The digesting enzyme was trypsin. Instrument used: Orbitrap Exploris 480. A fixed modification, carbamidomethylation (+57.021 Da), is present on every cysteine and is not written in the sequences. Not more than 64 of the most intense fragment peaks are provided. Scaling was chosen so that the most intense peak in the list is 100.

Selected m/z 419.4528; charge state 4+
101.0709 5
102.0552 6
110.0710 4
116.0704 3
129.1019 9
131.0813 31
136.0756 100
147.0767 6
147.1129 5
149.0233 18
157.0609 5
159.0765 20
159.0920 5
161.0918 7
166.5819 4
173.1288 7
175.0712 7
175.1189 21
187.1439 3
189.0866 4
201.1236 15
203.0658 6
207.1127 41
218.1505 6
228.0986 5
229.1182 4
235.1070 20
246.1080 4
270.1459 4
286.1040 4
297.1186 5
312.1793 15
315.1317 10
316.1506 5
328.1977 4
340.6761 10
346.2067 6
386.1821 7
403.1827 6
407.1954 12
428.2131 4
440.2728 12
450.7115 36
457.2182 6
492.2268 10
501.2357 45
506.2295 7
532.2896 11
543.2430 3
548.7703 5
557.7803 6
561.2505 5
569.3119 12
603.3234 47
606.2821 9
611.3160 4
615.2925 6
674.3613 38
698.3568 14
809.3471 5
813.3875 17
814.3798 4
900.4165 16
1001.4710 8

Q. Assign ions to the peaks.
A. y1+ +R = 175.12, y2+ +H = 312.18, y3+ +K = 440.27, y4+ +E = 569.31, y5+ +E = 698.36, y6+ +D = 813.39, y6++ = 407.20, y7+ +S = 900.42, y7++ = 450.71, y8+ +T = 1001.47, y8++ = 501.24, y9++ +L = 557.78, y10++ +D = 615.29, b2+ +SA = 159.08, b3+ +S = 246.11, b6+ +SLD = 561.25, y5-H2O++ = 340.68, y8-H2O++ = 492.23, y9-H2O++ = 548.77, y10-H2O++ = 606.28, b3-H2O+ = 228.10, b4-H2O+ = 315.13, b5-H2O+ = 428.21, b6-H2O+ = 543.24, a2+ = 131.08, int SS-CO = 147.08, int SS-H2O = 157.06, int TS-CO = 161.09, int SL-CO = 173.13, int SS = 175.07, int TS = 189.09, int SL = 201.12, int SD = 203.07, int LD = 229.12, int SLD = 316.15, int SSLD = 403.18, imm E = 102.06, imm H = 110.07

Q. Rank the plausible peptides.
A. SASSLDLTSDEEKHR
Certainty: 0.99
Not ruled out: -